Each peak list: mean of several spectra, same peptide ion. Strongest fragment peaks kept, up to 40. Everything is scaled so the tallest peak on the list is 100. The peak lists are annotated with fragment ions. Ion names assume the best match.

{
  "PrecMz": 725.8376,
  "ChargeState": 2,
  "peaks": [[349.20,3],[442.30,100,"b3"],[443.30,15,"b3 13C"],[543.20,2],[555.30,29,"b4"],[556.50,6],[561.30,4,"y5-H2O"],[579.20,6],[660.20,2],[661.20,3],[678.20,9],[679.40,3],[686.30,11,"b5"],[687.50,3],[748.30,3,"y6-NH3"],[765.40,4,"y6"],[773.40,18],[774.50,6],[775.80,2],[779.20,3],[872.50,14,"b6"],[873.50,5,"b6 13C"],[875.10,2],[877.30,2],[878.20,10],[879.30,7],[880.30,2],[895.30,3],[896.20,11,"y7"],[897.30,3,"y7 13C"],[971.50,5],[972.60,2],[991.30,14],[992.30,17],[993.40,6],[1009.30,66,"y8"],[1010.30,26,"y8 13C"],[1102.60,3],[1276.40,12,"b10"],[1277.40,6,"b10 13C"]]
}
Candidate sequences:
  M(ox)M(ox)FIMWFSGLR [near certain, 99%]
Bond coverage: 5 of 10; Taxon: Rattus norvegicus; Order not fixed by the main ion series: M1-F3, F7-L10

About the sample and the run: The biological material was derived from Rattus norvegicus. Method used for fragmentation: CID. Expect fragment mass errors of up to 0.5 m/z.